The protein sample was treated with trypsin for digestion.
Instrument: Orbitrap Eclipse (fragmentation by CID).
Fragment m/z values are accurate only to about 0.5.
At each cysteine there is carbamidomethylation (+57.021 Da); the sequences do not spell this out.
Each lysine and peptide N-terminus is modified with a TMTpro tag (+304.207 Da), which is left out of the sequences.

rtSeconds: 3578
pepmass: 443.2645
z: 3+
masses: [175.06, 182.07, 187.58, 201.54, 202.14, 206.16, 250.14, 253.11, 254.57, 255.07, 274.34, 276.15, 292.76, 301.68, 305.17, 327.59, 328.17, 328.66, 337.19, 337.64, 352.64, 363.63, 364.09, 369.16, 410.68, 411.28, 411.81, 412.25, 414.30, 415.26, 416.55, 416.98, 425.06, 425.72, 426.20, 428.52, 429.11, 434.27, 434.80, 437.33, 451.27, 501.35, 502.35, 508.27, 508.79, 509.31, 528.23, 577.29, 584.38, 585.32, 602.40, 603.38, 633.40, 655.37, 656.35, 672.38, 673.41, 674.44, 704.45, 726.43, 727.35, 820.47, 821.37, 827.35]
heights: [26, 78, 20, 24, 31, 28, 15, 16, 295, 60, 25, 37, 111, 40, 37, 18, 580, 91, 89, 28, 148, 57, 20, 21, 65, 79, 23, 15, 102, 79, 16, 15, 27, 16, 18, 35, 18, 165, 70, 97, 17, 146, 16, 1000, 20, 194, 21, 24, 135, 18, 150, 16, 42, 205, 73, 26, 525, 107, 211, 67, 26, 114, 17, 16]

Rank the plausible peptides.
PVTAFPHVR (high)

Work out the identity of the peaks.
y(4) at 508.27 | y(5)^2+ at 328.17 | b(4) at 673.41 | y(4)^2+ at 254.57 | y(5) at 655.37 | b(3) at 602.40 | b(2) at 501.35 | b(3)-H2O at 584.38 | b(5) at 820.47 | b(4) 13C at 674.44 | y(7)^2+ at 414.30 | precursor-H2O^3+ at 437.33 | b(4)^2+ at 337.19 | y(3) at 411.28 | y(5) 13C at 656.35 | y(6) at 726.43 | y(6)^2+ at 363.63 | y(3)^2+ at 206.16 | y(6) 13C at 727.35 | y(1) at 175.06 | y(2) at 274.34 | b(8)^2+ at 577.29 | b(3)-H2O 13C at 585.32 | b(5) 13C at 821.37 | b(3) 13C at 603.38 | b(2) 13C at 502.35

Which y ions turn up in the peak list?
y1, y2, y3, y4, y5, y6 and y7.